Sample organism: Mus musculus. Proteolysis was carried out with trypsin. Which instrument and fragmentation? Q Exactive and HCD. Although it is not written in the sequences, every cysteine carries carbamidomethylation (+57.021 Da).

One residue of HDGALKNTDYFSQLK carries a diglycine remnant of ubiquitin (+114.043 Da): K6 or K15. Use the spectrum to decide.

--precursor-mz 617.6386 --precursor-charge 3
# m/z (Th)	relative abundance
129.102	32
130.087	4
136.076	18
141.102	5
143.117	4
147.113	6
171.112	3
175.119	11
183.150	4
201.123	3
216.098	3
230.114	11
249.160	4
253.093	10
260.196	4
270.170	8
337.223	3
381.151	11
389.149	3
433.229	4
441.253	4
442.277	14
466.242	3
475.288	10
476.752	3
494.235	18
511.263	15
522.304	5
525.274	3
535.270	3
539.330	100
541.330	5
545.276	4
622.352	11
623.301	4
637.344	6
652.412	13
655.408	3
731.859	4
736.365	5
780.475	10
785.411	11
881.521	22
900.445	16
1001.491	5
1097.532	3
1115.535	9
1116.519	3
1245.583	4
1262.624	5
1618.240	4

There is a fit between y5 at 622.352, y6 at 785.411 and y7 at 900.445 and K6, and none between y5 at 622.352, y6 at 785.411 and y7 at 900.445 and K15. HDGALK(+114.04)NTDYFSQLK, modified at K6.

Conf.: 0.99
Assignments:
129.102: y1-H2O
130.087: y1-NH3
136.076: imm. Y
147.113: y1
253.093: b2
260.196: y2
381.151: b4
466.242: a5
475.288: y4
494.235: b5
622.352: y5
785.411: y6
900.445: y7
1001.491: y8
1097.532: y9-H2O
1115.535: y9